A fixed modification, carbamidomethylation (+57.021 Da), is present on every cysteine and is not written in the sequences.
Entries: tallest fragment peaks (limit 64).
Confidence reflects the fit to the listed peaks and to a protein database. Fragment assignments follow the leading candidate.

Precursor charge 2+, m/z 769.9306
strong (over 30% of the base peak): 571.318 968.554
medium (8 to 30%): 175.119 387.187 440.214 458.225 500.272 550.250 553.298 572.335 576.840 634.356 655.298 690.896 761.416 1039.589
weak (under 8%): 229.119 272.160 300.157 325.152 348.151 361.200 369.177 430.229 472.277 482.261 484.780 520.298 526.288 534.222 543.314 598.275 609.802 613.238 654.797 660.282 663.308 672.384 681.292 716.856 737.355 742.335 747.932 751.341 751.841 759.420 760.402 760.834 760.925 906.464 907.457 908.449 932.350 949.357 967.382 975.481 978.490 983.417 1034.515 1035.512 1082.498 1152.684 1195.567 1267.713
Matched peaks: 175.119 [y1]; 229.119 [internal-ID]; 272.160 [b3]; 300.157 [internal-AID]; 369.177 [b4-H2O]; 387.187 [b4]; 472.277 [a5]; 482.261 [b5-H2O]; 484.780 [y8 2+]; 500.272 [b5]; 520.298 [y9 2+]; 553.298 [b6-H2O]; 576.840 [y10 2+]; 634.356 [y11 2+]; 690.896 [y12 2+]; 760.925 [parent-H2O 2+]; 761.416 [parent-NH3 2+]; 968.554 [y8]; 1039.589 [y9]; 1152.684 [y10]
Likeliest peptide: SAIDLAPTPQLKER 90%
PTMs: none
Explained intensity: 50%
Bond coverage: 6 of 13
Neutral mass: 1537.847 Da
Stretches of unproven order: S1-A2, P7-E13

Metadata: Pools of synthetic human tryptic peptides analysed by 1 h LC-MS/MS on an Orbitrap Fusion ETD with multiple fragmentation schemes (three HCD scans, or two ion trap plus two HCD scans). Sample details: run type: standard. MS/MS fragmentation: HCD. The sample consists of synthetic peptides.